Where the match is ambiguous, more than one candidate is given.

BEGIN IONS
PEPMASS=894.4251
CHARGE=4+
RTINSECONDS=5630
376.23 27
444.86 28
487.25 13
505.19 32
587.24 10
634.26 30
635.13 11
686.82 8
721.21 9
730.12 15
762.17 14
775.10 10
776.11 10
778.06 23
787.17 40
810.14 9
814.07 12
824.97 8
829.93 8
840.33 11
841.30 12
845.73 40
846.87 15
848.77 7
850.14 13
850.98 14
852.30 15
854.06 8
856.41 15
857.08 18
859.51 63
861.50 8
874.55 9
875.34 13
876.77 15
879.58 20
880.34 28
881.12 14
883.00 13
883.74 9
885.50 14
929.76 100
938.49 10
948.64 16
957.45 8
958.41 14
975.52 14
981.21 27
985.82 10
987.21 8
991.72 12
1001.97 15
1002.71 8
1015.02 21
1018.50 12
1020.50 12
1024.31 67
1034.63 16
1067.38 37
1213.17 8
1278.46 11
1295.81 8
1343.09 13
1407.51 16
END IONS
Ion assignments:
376.23 → y1
444.86 → b6²⁺
487.25 → y2-H2O
505.19 → y2
587.24 → b14³⁺
634.26 → y3
635.13 → y3 iso1
686.82 → b11²⁺
762.17 → y4
778.06 → b13-H2O²⁺
787.17 → b13²⁺
859.51 → y12²⁺
880.34 → b14²⁺
929.76 → b15²⁺
958.41 → b16²⁺
981.21 → b24³⁺
1001.97 → y14²⁺
1015.02 → b17²⁺
1020.50 → y6
1024.31 → b25³⁺
1067.38 → b26³⁺
1278.46 → b21²⁺
1295.81 → y20²⁺
1343.09 → b22²⁺
1407.51 → b23²⁺
Candidate: (tmt)-THGHLIPTGTQSLWVGNS(ph)DEDEEQEEK(tmt), 0.95
Mods: a TMT 6/10/11-plex tag on the N-terminus, phosphorylation on S18 and a TMT 6/10/11-plex tag on K27; Molecular formula: C144[13C]8H235N38[15N]2O57P; Monoisotopic mass: 3573.6666 Da; Mass error: +1.3 ppm; Matched intensity: 58%; Bonds covered: 14 of 26; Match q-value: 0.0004

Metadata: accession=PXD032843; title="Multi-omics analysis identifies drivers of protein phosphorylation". The sample was obtained from Mus musculus. The proteins underwent trypsin digestion. Fragmented by CID. The fragment scans are low resolution (about ±0.5 m/z).